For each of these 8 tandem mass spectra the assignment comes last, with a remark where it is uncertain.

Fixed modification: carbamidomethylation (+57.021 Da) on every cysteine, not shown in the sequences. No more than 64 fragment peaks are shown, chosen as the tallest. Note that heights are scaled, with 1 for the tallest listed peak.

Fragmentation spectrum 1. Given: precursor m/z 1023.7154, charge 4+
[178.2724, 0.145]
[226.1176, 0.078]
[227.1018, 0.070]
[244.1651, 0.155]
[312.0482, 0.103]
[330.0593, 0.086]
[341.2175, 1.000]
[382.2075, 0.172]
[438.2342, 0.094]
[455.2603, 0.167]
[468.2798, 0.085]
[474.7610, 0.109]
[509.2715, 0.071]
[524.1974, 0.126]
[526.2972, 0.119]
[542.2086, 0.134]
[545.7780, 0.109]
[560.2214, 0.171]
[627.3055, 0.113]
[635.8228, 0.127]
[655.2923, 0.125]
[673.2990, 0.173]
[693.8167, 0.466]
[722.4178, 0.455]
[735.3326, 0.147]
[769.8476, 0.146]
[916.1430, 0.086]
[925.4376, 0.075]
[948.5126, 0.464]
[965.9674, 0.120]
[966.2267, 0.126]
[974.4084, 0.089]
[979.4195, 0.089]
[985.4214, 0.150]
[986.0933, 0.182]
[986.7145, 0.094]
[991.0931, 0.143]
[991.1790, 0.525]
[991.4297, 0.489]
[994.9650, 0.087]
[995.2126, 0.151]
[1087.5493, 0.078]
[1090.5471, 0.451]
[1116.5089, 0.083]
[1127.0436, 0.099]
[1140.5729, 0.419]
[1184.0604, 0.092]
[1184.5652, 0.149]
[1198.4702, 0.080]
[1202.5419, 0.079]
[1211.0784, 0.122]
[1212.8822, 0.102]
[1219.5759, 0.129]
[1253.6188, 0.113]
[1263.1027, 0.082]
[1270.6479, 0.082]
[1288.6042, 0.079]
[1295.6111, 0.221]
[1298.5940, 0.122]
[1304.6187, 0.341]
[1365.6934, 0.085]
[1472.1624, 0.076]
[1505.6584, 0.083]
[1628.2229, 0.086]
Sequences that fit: no peptide assigned

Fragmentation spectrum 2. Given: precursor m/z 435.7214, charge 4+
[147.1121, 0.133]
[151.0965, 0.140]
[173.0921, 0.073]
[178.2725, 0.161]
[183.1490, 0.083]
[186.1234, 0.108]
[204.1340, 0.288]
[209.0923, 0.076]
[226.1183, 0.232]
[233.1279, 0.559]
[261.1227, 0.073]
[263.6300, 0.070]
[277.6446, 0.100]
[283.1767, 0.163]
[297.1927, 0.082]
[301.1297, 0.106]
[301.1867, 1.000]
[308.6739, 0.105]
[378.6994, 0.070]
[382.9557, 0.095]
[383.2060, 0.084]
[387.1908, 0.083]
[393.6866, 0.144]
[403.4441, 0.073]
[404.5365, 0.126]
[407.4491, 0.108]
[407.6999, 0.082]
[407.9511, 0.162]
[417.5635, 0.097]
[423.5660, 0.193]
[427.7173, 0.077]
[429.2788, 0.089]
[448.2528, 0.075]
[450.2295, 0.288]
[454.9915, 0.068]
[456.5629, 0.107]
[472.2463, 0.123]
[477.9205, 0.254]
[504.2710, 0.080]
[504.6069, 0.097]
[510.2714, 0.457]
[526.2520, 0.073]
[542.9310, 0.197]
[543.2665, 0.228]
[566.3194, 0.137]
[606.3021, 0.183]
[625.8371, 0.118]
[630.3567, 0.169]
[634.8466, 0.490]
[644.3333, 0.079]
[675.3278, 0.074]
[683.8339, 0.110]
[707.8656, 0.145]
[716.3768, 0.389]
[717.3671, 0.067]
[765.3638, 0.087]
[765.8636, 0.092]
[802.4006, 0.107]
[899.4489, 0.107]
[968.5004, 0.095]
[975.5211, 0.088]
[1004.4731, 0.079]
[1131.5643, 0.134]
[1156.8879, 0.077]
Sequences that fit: {"LPYHRYS(+79.97)ISNKPGK": "very likely"}
Modifications: phosphorylation on S7
Molecular formula: C76H119N22O23P
Matched intensity: 56%
Explained peaks:
147.1121: y1
204.1340: y2
301.1867: y3
151.0965: y3^2+
429.2788: y4
630.3567: y6
683.8339: y11^2+
765.3638: y12^2+
542.9310: y13^3+
407.4491: y13^4+
186.1234: y2-H2O
283.1767: y3-H2O
975.5211: y9-H3PO4
566.3194: y10-H3PO4^2+
606.3021: y10-H2O^2+
634.8466: y11-H3PO4^2+
675.3278: y11-NH3^2+
716.3768: y12-H3PO4^2+
899.4489: b7-H3PO4
450.2295: b7-H3PO4^2+
183.1490: a2
233.1279: internal PY-CO
261.1227: internal PY
301.1297: internal YH
407.6999: y13^4+ iso1
543.2665: y13^3+ iso1
765.8636: y12^2+ iso1

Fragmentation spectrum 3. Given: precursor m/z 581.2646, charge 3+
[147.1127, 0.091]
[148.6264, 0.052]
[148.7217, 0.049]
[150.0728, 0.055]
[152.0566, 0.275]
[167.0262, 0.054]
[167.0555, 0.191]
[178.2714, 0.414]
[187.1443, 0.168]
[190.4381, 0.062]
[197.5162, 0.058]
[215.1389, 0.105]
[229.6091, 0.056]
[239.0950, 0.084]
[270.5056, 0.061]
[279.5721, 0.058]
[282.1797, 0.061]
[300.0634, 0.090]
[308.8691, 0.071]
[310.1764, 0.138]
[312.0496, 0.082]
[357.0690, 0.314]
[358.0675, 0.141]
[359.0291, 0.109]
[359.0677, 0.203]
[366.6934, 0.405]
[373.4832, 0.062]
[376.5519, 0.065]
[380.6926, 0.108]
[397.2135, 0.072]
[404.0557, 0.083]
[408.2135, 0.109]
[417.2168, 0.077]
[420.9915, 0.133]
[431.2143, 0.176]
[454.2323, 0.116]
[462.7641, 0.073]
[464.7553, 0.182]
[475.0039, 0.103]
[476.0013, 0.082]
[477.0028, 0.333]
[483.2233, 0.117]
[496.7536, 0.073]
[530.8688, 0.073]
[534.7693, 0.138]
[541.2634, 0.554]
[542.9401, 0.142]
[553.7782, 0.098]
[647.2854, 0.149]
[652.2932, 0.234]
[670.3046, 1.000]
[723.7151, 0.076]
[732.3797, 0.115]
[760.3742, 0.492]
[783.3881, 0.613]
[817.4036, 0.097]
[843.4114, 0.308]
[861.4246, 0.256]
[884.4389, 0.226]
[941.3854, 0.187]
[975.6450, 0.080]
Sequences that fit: {"GSYRGGS(+79.97)ITLESGSYK": "toss-up", "GS(+79.97)YRGGSITLESGSYK": "long shot"}
Explained peaks for the first candidate:
147.1127: y1
310.1764: y2
397.2135: y3
454.2323: y4
541.2634: y5
670.3046: y6
783.3881: y7
884.4389: y8
652.2932: y6-H2O
647.2854: b7-H3PO4
760.3742: b8-H3PO4
380.6926: b8-H3PO4^2+
861.4246: b9-H3PO4
941.3854: b9-H2O
431.2143: b9-H3PO4^2+
187.1443: internal IT-CO
215.1389: internal IT

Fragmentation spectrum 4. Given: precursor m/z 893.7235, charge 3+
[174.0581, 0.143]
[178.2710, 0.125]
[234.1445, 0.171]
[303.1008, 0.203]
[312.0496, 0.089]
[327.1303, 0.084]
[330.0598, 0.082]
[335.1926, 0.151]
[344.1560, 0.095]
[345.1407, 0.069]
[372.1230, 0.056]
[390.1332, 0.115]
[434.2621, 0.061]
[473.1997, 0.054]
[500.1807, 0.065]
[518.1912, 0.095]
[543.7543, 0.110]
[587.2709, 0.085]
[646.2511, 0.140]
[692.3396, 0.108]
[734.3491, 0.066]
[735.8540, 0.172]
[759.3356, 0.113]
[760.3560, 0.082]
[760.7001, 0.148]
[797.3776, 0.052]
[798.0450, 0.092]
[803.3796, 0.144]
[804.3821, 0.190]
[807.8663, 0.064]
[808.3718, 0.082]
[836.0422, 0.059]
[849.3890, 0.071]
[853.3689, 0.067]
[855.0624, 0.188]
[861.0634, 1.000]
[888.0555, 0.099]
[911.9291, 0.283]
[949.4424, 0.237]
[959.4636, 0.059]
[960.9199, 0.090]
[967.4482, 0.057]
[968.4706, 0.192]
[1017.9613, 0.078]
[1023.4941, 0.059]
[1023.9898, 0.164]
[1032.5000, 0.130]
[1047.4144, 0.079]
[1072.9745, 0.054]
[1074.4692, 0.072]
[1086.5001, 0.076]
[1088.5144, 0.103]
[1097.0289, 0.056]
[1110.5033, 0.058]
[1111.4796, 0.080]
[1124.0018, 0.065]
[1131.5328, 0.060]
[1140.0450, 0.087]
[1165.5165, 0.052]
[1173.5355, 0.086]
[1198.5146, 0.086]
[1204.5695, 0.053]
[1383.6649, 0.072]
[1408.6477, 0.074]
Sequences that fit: {"(+42.01)-MESQQLSQHSPISHGSACAS(+79.97)VTSK": "likely", "(+42.01)-MESQQLSQHSPISHGS(+79.97)ACASVTSK": "long shot"}
Explained peaks for the first candidate:
234.1445: y2
335.1926: y3
434.2621: y4
1047.4144: y10
853.3689: y16^2+
960.9199: y18^2+
836.0422: y23^3+
174.0581: b1
303.1008: b2
390.1332: b3
518.1912: b4
646.2511: b5
759.3356: b6
1111.4796: b9
1198.5146: b10
1408.6477: b12
734.3491: y7-H3PO4
949.4424: y10-H3PO4
1086.5001: y11-H3PO4
543.7543: y11-H3PO4^2+
1173.5355: y12-H3PO4
587.2709: y12-H3PO4^2+
1383.6649: y14-H3PO4
692.3396: y14-H3PO4^2+
735.8540: y15-H3PO4^2+
804.3821: y16-H3PO4^2+
911.9291: y18-H3PO4^2+
968.4706: y19-H3PO4^2+
1032.5000: y20-H3PO4^2+
1072.9745: y20-NH3^2+
1140.0450: y22-H3PO4^2+
1204.5695: y23-H3PO4^2+
372.1230: b3-H2O
500.1807: b4-H2O
807.8663: b14-H2O^2+
808.3718: b14-NH3^2+
1074.4692: b20-H3PO4^2+
1124.0018: b21-H3PO4^2+
861.0634: precursor-H3PO4^3+
888.0555: precursor-NH3^3+
327.1303: internal ESQ-H2O
344.1560: internal SQQ
345.1407: internal ESQ
473.1997: internal ESQQ

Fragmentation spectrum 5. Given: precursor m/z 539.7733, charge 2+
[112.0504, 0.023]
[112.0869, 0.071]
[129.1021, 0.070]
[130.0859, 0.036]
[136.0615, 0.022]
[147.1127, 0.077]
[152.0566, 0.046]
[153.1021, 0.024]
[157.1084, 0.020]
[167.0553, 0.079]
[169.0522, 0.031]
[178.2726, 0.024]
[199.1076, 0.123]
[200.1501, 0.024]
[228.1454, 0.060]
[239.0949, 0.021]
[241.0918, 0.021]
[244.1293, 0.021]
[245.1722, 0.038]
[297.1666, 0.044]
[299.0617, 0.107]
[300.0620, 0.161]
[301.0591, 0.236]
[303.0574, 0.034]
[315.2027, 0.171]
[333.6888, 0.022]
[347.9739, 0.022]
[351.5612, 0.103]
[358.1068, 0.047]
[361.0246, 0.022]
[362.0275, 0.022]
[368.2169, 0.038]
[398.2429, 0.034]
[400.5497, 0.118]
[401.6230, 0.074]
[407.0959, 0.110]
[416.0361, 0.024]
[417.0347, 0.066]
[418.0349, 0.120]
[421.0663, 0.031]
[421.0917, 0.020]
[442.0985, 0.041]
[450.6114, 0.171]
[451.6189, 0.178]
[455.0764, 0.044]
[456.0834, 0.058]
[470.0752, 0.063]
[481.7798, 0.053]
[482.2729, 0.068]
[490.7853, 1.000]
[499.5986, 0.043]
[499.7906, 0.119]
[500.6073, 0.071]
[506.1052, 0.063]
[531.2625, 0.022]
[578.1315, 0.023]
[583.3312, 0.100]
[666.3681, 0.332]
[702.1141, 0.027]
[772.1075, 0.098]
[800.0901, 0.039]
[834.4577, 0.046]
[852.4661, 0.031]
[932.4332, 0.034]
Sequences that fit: {"RQLANT(+79.97)PAK": "near certain"}
Modifications: phosphorylation on T6
Molecular formula: C42H76N15O16P
Matched intensity: 38%
Explained peaks:
147.1127: y1
315.2027: y3
583.3312: b5
932.4332: b8
129.1021: y1-H2O
130.0859: y1-NH3
666.3681: b6-H3PO4
333.6888: b6-H3PO4^2+
834.4577: b8-H3PO4
490.7853: precursor-H3PO4^2+
531.2625: precursor-NH3^2+
112.0869: imm R-NH3

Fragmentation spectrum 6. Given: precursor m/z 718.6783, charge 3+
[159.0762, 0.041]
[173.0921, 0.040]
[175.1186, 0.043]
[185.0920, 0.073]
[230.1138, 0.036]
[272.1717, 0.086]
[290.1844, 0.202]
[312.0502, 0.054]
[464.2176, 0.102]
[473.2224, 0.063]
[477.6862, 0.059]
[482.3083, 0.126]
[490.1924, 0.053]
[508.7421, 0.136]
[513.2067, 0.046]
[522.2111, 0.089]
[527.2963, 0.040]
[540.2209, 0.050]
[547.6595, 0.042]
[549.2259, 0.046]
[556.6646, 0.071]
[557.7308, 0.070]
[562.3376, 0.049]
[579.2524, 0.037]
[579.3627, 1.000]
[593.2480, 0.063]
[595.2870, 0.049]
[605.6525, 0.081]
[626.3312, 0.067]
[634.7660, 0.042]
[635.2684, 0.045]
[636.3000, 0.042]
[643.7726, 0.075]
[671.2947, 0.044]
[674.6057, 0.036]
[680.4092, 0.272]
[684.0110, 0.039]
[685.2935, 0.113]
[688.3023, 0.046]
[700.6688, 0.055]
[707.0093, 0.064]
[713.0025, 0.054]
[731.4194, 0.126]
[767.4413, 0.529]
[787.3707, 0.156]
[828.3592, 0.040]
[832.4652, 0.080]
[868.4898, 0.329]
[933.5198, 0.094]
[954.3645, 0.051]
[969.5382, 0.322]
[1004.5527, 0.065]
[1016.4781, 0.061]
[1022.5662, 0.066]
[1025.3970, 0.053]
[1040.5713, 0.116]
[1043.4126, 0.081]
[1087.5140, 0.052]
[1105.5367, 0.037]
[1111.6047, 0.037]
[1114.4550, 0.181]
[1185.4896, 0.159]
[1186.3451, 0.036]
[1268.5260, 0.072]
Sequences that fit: {"S(+79.97)SSSRNSVSAAATTSTPPLPR": "long shot", "SSSSRNS(+79.97)VSAAATTSTPPLPR": "long shot", "SS(+79.97)SSRNSVSAAATTSTPPLPR": "long shot", "SSSS(+79.97)RNSVSAAATTSTPPLPR": "long shot"}
Explained peaks for the first candidate:
175.1186: y1
272.1717: y2
482.3083: y4
579.3627: y5
290.1844: y5^2+
680.4092: y6
767.4413: y7
868.4898: y8
969.5382: y9
1040.5713: y10
1111.6047: y11
1043.4126: b10
522.2111: b10^2+
1114.4550: b11
557.7308: b11^2+
1185.4896: b12
593.2480: b12^2+
643.7726: b13^2+
562.3376: y5-NH3
1022.5662: y10-H2O
688.3023: b7-H3PO4
787.3707: b8-H3PO4
954.3645: b9-H2O
477.6862: b9-H2O^2+
1025.3970: b10-H2O
473.2224: b10-H3PO4^2+
513.2067: b10-H2O^2+
1016.4781: b11-H3PO4
508.7421: b11-H3PO4^2+
1087.5140: b12-H3PO4
1268.5260: b13-H2O
634.7660: b13-H2O^2+
685.2935: b14-H2O^2+
713.0025: precursor-NH3^3+
159.0762: internal SA
173.0921: internal AT
230.1138: internal SAA
635.2684: b13-H2O^2+ iso1

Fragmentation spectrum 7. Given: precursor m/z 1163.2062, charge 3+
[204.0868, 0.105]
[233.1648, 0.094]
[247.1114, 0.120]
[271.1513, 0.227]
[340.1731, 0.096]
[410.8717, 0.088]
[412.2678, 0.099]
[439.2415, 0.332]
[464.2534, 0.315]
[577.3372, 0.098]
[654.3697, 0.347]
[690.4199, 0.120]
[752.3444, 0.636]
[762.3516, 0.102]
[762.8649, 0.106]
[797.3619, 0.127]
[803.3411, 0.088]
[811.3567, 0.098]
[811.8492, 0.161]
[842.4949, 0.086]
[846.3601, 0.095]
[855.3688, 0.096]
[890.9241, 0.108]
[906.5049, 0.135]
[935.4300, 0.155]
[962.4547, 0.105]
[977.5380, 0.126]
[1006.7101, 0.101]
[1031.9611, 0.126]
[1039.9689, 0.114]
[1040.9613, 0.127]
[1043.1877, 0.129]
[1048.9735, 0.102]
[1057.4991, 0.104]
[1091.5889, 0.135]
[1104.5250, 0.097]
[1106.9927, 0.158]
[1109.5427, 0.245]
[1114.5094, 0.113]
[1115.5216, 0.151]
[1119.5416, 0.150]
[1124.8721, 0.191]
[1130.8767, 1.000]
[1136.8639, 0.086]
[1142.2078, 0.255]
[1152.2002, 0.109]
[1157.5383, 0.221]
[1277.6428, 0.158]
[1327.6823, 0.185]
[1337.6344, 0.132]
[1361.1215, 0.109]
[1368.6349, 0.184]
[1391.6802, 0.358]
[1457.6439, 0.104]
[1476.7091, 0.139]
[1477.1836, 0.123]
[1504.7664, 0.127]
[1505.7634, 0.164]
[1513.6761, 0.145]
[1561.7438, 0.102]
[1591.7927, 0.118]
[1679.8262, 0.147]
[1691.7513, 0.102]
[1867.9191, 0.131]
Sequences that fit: {"RNS(+79.97)VSKPQNSEENASTSSINDANASELLGM(+15.99)LK": "very likely", "RNSVS(+79.97)KPQNSEENASTSSINDANASELLGM(+15.99)LK": "long shot"}
Modifications: phosphorylation on S3 and oxidation on M30
Molecular formula: C137H232N43O59PS
Matched intensity: 48%
Explained peaks for the first candidate:
464.2534: y4
577.3372: y5
690.4199: y6
906.5049: y8
977.5380: y9
1091.5889: y10
1277.6428: y12
1391.6802: y13
1504.7664: y14
1591.7927: y15
1368.6349: y26^2+
271.1513: b2
752.3444: b6
811.3567: b14^2+
1048.9735: b19^2+
842.4949: y8-CH4SO
1327.6823: y13-CH4SO
340.1731: b3-H3PO4
439.2415: b4-H3PO4
654.3697: b6-H3PO4
762.3516: b14-H3PO4^2+
846.3601: b15-NH3^2+
1039.9689: b19-H2O^2+
1114.5094: b21-H3PO4^2+
1157.5383: precursor-NH3^3+
762.8649: b14-H3PO4^2+ iso1
811.8492: b14^2+ iso1
1505.7634: y14 iso1

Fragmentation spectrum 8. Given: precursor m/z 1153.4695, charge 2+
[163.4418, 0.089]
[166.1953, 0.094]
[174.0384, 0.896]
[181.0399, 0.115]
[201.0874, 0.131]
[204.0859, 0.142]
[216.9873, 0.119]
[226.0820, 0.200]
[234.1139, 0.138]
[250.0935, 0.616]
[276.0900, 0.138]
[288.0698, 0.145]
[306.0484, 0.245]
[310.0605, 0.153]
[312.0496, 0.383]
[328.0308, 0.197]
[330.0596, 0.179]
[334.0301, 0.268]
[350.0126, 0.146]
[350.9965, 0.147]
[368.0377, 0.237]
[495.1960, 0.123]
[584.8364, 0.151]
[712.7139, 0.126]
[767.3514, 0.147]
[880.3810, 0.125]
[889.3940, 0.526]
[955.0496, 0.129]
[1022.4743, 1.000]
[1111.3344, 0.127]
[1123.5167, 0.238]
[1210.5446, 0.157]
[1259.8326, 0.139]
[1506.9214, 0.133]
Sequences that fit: unknown

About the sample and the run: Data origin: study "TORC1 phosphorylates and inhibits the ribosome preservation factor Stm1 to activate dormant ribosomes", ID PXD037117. The study covers Saccharomyces cerevisiae and Homo sapiens. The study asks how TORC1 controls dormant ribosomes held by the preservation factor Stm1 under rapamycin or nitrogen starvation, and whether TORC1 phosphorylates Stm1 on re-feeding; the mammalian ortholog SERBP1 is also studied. Which instrument? Orbitrap Fusion Lumos.